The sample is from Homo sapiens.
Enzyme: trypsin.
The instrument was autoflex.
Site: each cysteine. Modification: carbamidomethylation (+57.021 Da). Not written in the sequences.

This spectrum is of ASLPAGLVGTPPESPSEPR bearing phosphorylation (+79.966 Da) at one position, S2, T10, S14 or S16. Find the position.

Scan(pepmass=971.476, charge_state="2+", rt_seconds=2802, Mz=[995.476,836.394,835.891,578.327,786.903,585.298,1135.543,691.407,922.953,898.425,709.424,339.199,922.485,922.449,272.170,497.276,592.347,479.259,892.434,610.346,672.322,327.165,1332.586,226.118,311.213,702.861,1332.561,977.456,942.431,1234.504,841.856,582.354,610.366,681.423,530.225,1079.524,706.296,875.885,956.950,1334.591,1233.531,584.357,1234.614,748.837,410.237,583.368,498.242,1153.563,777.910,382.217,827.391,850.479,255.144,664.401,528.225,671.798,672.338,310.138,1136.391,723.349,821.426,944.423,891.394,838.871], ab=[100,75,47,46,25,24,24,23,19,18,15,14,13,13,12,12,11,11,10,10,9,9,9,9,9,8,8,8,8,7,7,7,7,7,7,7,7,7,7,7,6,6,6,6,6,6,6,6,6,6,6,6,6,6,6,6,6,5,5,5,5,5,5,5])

On the basis of y9++ at 498.242, y8+ at 898.425 and y9+ at 995.476, the site that fits is T10, not S14. It is T10, and not S16, that fits y5+ at 585.298, y8+ at 898.425 and y9+ at 995.476. T10 fits b6+ at 497.276, b8+ at 709.424 and y16++ at 835.891; the alternative, S2, fails to. The modification is on T10: ASLPAGLVGT(+79.97)PPESPSEPR.

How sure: 0.99
Assigned peaks: [(272.17, "y2+"), (585.30, "y5+"), (672.34, "y6+"), (898.43, "y8+"), (995.48, "y9+"), (498.24, "y9++"), (1233.53, "y11+"), (1332.59, "y12+"), (723.35, "y13++"), (835.89, "y16++"), (892.43, "y17++"), (497.28, "b6+"), (610.35, "b7+"), (709.42, "b8+"), (255.14, "y2-NH3+"), (977.46, "y9-H2O+"), (1135.54, "y11-H3PO4+"), (1234.61, "y12-H3PO4+"), (702.86, "y14-H3PO4++"), (786.90, "y16-H3PO4++"), (827.39, "y16-NH3++"), (479.26, "b6-H2O+"), (592.35, "b7-H2O+"), (691.41, "b8-H2O+"), (681.42, "a8+"), (922.49, "parent-H3PO4++"), (226.12, "internal PAG"), (836.39, "y16++ iso1")]